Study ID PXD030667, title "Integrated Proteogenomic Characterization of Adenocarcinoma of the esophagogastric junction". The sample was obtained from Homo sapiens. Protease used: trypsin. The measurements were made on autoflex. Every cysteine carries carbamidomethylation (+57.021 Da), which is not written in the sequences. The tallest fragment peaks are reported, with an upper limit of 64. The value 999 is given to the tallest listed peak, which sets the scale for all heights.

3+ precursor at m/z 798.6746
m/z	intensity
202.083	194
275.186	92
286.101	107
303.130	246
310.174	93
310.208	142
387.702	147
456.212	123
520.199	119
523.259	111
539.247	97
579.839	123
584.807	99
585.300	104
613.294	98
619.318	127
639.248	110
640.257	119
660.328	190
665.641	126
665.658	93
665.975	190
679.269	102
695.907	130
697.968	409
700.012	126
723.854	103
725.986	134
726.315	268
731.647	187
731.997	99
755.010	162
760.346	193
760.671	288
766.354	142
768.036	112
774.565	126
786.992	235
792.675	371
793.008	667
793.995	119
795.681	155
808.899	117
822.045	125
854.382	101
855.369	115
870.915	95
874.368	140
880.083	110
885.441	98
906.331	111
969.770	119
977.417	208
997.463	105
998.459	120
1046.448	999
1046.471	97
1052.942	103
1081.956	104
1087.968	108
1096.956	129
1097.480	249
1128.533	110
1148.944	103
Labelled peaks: 202.083 [b2], 286.101 [b3-NH3], 303.130 [b3], 310.174 [y2], 456.212 [int(PSAEA)], 584.807 [y10++], 619.318 [y11-H3PO4++], 792.675 [p-H2O+++], 793.008 [p-NH3+++], 854.382 [y14++], 997.463 [y18-H3PO4++], 1046.448 [y18++], 1087.968 [y19-H2O++]
Proposed sequence: SNTPSAEADWS(ph)PGLELHPDYK 30%